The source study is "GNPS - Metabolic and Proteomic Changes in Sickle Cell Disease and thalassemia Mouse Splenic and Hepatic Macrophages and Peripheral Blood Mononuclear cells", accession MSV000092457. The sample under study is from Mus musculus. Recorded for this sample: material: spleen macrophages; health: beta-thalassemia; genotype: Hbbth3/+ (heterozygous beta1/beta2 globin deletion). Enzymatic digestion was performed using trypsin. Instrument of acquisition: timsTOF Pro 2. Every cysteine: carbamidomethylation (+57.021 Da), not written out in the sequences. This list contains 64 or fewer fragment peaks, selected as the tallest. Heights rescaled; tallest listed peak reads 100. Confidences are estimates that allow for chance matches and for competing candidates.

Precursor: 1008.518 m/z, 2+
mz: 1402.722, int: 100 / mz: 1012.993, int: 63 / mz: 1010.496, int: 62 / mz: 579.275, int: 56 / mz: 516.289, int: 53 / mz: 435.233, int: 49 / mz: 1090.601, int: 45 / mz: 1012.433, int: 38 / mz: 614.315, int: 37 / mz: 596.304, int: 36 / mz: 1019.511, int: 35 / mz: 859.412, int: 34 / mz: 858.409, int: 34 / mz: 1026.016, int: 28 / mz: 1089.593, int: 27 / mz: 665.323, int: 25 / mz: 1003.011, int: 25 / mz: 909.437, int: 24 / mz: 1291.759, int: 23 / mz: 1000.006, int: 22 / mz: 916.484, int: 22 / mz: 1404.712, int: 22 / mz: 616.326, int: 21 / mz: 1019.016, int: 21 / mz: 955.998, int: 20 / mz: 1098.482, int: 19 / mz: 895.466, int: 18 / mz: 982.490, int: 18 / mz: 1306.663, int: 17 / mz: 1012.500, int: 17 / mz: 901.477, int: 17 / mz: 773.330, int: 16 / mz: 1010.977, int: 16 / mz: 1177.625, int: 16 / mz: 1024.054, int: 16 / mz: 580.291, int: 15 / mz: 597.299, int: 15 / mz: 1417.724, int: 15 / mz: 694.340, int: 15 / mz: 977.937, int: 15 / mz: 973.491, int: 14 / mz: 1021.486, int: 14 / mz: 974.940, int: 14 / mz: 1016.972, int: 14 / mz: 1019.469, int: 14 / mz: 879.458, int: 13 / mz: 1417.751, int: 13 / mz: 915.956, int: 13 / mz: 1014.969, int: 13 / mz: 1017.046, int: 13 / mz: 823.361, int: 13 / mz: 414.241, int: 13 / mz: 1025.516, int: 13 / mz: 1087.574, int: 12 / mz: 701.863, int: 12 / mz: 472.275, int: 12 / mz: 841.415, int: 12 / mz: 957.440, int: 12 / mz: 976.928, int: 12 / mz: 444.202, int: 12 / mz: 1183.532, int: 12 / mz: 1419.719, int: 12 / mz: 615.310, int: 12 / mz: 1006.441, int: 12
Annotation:
mz,ion
435.23,y(3)
665.32,y(5)
879.46,y(7)
1089.59,y(9)
1402.72,y(12)
701.86,y(12)^2
614.32,b(6)
858.41,y(15)-17^2
596.30,b(6)-18
694.34,b(7)-17
909.44,b(9)-18
1000.01,precursor-17^2
Top hit: AVLESNPESPITITEPYR
ID confidence: 0.90
Next best: nothing close
Modified residues: none; Intensity explained: 27%; Backbone bonds with an ion: 5 of 17; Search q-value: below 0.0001; Source protein: Gem-associated protein 5 (Gemin5, Q8BX17); Position in protein: 616-633; Species: Mus musculus